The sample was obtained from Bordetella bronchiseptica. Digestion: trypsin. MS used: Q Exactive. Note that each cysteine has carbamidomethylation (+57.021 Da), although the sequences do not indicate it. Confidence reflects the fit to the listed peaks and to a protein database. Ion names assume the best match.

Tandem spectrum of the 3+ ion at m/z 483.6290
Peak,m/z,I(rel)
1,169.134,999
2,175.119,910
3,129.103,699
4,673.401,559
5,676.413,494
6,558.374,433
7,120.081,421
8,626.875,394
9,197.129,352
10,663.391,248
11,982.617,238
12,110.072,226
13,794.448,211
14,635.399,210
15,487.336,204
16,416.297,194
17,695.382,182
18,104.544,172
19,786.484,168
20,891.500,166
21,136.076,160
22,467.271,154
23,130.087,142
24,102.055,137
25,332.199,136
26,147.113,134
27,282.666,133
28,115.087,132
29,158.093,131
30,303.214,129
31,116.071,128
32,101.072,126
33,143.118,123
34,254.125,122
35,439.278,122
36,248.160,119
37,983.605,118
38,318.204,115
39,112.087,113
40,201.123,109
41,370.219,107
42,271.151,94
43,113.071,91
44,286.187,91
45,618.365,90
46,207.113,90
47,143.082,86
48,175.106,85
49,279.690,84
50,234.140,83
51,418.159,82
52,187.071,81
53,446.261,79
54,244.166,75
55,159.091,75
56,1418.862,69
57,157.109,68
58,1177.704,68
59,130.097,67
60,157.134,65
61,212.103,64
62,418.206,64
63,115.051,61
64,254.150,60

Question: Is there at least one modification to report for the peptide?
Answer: Nope.

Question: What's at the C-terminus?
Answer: Arginine (R).

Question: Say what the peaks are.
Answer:
m/z 175.12: y1
m/z 303.21: y2
m/z 416.30: y3
m/z 487.34: y4
m/z 558.37: y5
m/z 279.69: y5²⁺
m/z 673.40: y6
m/z 786.48: y7
m/z 982.62: y9
m/z 626.88: y11²⁺
m/z 676.41: y12²⁺
m/z 197.13: b2
m/z 467.27: b4
m/z 234.14: b4²⁺
m/z 282.67: b5²⁺
m/z 663.39: b6
m/z 332.20: b6²⁺
m/z 891.50: b8
m/z 446.26: b8²⁺
m/z 157.11: y1-H2O
m/z 158.09: y1-NH3
m/z 286.19: y2-NH3
m/z 618.37: y11-NH3²⁺
m/z 169.13: a2
m/z 439.28: a4
m/z 635.40: a6
m/z 115.09: int(AA-CO)
m/z 143.08: int(AA)
m/z 187.07: int(DA)
m/z 271.15: int(NR)
m/z 370.22: int(VNR)
m/z 112.09: imm(R-NH3)

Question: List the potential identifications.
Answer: PVNRPVIDAALKR
Reliability: 0.99

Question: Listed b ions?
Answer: b2, b4, b5, b6 and b8.

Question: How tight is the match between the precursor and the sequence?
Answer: Theoretical m/z 483.6281; mass error +2.0 ppm.

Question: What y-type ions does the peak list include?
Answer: y1, y2, y3, y4, y5, y6, y7, y9, y11 and y12.